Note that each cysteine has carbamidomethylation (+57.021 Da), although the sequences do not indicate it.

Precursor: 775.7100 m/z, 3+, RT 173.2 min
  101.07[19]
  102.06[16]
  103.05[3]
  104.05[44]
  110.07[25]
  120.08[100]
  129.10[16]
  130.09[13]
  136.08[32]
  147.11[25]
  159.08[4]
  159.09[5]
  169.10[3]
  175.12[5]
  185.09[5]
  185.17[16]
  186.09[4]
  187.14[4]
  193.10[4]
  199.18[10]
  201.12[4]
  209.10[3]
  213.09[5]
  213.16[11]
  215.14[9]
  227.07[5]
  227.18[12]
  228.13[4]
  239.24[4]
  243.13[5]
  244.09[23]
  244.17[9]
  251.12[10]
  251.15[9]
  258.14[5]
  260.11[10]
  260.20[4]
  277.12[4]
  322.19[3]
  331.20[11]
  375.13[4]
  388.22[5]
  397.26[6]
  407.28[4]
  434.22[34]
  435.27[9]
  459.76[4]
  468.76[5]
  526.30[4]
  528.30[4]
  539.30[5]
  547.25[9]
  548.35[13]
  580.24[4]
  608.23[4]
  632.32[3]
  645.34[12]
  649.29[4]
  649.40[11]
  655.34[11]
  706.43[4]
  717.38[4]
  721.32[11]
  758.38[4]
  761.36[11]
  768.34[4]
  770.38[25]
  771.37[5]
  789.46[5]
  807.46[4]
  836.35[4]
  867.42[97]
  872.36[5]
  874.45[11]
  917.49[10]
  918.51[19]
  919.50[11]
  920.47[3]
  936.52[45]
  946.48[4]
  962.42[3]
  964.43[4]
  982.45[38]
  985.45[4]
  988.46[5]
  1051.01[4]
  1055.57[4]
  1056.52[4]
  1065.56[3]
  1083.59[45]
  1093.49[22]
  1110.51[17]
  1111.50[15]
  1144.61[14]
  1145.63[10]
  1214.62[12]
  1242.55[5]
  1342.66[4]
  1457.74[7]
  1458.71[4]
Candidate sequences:
1. ILAHLTGTEFMQ(+0.98)DPDEEHLK, 0.60
2. ILAHLTGTEFMQDPDEEHLK via the M+1 peak, 0.40
Protein match: PDZ and LIM domain protein 7 (PDLIM7, Q9NR12)
Observed mass: 2324.108 Da
Assignments (best match): imm. E 102.06, imm. M 104.05, imm. H 110.07, imm. F 120.08, y1-H2O 129.10, y1-NH3 130.09, y1 147.11, int. TG 159.08, int. DP-CO 185.09, int. LT-CO 187.14, a2 199.18, int. AH 209.10, int. DP 213.09, int. LT 215.14, b2 227.18, int. HL 251.15, y2 260.20, int. LAH 322.19, y3 397.26, a4 407.28, y7++ 434.22, b4 435.27, b9-H2O++ 459.76, b9++ 468.76, y4 526.30, y9-H2O++ 547.25, b5 548.35, int. PDEEH 608.23, b6 649.40, y5 655.34, b7 706.43, int. PDEEHL 721.32, y6 770.38, b8-H2O 789.46, y7 867.42, b9-H2O 918.51, b9 936.52, y8-H2O 964.43, y8 982.45, b10-H2O 1065.56, b10 1083.59, y9-H2O 1093.49, y9 1111.50, b11 1214.62, y10 1242.55, b13 1458.71

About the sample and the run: Species sampled: Homo sapiens. Sample conditions: material: cells; extract: HLA class I bound peptides (immunoprecipitation); fraction: SCX fraction 2. The fragmentation method was HCD.